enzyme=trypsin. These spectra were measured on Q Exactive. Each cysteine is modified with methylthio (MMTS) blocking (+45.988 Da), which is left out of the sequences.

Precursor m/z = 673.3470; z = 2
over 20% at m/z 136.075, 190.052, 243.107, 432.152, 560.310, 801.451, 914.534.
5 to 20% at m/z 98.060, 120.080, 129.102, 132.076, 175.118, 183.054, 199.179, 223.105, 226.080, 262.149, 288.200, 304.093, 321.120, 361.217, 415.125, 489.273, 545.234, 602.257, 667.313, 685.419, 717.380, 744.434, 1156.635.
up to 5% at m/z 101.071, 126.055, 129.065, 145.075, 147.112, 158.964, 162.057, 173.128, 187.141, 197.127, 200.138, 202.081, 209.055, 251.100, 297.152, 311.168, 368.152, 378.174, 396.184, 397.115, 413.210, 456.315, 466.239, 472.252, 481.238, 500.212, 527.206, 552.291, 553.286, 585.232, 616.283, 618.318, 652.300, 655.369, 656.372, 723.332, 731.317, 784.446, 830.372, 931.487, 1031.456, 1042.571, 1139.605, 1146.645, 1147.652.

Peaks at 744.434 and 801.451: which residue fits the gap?
Between the peaks lies a gap of 57.017, matching glycine (G), for which the residue mass is 57.021.

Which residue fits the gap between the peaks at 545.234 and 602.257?
Between the peaks lies a gap of 57.023, matching glycine (G), for which the residue mass is 57.021.

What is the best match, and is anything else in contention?
[+42.0106]-M[+15.9949]NQLGALAQVSR (0.99)

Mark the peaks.
  175.118 y1
  262.149 y2
  361.217 y3
  489.273 y4
  560.310 y5
  744.434 y7
  801.451 y8
  914.534 y9
  1156.635 y11
  190.052 b1
  304.093 b2
  432.152 b3
  545.234 b4
  602.257 b5
  472.252 y4-17
  656.372 y6-17
  1139.605 y11-17
  368.152 b3-64
  415.125 b3-17
  481.238 b4-64
  585.232 b5-17
  162.057 a1
  129.065 internal GA
  243.107 internal NQ
  413.210 internal NQLG
  101.071 immonium Q

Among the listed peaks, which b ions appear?
b1, b2, b3, b4 and b5.

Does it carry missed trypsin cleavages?
None present.

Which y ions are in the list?
y1, y2, y3, y4, y5, y7, y8, y9 and y11.